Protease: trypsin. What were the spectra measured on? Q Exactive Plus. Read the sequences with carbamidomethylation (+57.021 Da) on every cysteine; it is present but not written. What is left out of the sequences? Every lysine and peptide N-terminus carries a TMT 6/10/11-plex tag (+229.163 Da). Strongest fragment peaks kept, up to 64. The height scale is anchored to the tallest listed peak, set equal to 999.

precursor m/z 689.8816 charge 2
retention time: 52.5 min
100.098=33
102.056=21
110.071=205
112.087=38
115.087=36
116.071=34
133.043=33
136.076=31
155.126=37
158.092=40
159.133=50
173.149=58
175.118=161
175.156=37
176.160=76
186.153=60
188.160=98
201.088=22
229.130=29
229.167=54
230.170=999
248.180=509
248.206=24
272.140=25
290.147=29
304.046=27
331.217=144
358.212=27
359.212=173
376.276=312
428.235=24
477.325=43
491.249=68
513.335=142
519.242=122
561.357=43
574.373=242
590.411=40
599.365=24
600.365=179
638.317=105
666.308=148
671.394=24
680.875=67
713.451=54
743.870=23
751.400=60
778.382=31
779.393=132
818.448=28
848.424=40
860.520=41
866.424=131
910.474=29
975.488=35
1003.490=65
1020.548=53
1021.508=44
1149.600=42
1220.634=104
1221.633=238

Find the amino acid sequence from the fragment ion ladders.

The 2+ precursor at m/z 689.8816 corresponds to a neutral mass of 1377.749 Da.

y ladder from the C-terminus, baseline water + proton = 19.018:
y1 376.276: +357.258 = K(+229.16)
y2 513.335: +137.059 = H
y3 600.365: +87.030 = S
y4 713.451: +113.086 = L/I
y5 860.520: +147.069 = F
y6 1020.548: +160.028 = C(+57.02)
What is left from the last y ion to MH+: 358.21 = E with the terminal +229.16

b-ion series, N-terminus onward, starting at 1.007 (a proton):
b1 359.212: +358.205 = E with the terminal +229.16
b2 519.242: +160.030 = C(+57.02)
b3 666.308: +147.066 = F
b4 779.393: +113.085 = L/I
b5 866.424: +87.031 = S
b6 1003.490: +137.066 = H
Subtracting water and the last b ion from MH+: 357.26 = K(+229.16)

The matched sequence, ECFLSHK, has a theoretical mass of 1377.748 Da. Note that the steps do not separate L from I.

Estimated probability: 99%
Assigned peaks:
intact tag 230.170
y_1+ 376.276
H immonium 110.071
y_3+ 600.365
b_1+ 359.212
b_3+ 666.308
a_1+ 331.217
y_2+ 513.335
b_4+ 779.393
b_5+ 866.424
b_2+ 519.242
a_3+ 638.317
a_2+ 491.249
parent-H2O++ 680.875
b_6+ 1003.490
a_4+ 751.400
y_4+ 713.451
y_6+ 1020.548
y_5+ 860.520
b_5-H2O+ 848.424
a_6+ 975.488
C(cam) immonium 133.043
E immonium 102.056